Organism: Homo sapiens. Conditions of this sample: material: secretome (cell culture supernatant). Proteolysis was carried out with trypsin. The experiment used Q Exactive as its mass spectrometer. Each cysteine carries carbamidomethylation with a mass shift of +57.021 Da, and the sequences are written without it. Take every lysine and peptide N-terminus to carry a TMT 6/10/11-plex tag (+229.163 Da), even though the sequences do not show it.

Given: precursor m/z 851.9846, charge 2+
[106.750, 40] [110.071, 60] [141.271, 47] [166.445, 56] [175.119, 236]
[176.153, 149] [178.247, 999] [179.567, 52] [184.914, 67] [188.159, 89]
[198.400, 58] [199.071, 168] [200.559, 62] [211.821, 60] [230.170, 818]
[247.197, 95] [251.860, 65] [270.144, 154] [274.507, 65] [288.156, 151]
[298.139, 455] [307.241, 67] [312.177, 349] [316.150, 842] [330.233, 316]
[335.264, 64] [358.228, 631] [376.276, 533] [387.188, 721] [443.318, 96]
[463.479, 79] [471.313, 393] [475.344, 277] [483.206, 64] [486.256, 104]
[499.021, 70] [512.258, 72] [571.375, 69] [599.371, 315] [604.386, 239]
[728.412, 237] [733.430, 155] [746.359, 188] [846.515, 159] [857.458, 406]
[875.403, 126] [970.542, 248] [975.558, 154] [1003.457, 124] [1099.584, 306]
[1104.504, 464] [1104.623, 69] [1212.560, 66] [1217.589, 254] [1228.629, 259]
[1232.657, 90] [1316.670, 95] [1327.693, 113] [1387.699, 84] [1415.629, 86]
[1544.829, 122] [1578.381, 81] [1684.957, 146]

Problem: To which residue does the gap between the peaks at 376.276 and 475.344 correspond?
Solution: The gap comes to 99.068. The residue that fits is valine (V), residue mass 99.068.

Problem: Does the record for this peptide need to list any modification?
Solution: No, none.

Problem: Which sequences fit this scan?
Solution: QLQEELEEVK (99%)

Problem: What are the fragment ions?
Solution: intact tag 230.17, b1 358.23, y1 376.28, b5 857.46, b2 471.31, a1 330.23, b3 599.37, b7 1099.58, y2 475.34, b8 1228.63, b6 970.54, y3 604.39, b4 728.41, y5 846.52, y4 733.43, y6 975.56, b9 1327.69, a2 443.32, y8 1232.66, a3 571.38

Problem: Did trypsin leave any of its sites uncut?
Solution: Zero missed sites.

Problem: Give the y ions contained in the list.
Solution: y1, y2, y3, y4, y5, y6 and y8.

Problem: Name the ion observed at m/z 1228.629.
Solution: The identity of the m/z 1228.629 peak is b8: the first 8 residues (QLQEELEE), charge 1+.

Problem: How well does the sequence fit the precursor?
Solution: The theoretical m/z is 851.9850, which gives an error of -0.5 ppm.